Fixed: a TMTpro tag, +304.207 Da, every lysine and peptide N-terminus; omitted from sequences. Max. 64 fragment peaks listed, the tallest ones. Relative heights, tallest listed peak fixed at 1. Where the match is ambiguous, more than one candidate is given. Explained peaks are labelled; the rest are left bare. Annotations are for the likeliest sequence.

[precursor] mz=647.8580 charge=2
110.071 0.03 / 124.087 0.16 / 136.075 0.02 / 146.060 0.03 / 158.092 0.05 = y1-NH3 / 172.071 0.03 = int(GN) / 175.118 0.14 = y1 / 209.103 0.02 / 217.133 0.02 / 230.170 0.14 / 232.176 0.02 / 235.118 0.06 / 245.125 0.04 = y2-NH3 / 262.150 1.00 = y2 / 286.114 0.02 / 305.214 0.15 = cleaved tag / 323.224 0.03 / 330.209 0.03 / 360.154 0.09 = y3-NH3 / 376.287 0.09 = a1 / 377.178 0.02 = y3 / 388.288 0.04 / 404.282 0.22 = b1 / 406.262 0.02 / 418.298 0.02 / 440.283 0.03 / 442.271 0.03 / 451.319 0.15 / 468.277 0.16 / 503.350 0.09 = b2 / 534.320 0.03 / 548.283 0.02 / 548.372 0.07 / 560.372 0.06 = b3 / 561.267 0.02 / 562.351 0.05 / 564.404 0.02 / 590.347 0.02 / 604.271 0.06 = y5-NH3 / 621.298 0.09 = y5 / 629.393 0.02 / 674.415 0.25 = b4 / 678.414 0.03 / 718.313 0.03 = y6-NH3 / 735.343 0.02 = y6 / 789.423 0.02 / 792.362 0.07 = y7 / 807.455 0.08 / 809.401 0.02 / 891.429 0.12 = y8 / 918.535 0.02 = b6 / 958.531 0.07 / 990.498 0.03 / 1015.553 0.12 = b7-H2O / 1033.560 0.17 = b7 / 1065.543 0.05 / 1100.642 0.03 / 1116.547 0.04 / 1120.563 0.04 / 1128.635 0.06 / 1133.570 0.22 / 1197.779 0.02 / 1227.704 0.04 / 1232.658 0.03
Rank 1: VVGNPFDSR (secure)
Mods: only the fixed ones
Elemental formula: C51[13C]7H92N14[15N]2O17
Share of listed intensity explained: 58%
Bond coverage: 7 of 8
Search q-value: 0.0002
Source protein: Aldehyde dehydrogenase, mitochondrial (Aldh2, P47738)
Location: 349-357
Order not fixed by the main ion series: P5-F6

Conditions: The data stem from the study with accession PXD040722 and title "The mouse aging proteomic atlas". The material is from Mus musculus. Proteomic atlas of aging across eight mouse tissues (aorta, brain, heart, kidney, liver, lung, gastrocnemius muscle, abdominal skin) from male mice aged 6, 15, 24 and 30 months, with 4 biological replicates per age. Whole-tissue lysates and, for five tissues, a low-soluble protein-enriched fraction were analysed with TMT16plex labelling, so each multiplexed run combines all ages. Recorded for this sample: strain: C57BL/6J; genotype: wild type; mixed in run: ages 6, 15, 24 and 30 months. The proteins underwent trypsin digestion. Measured on Orbitrap Fusion Lumos.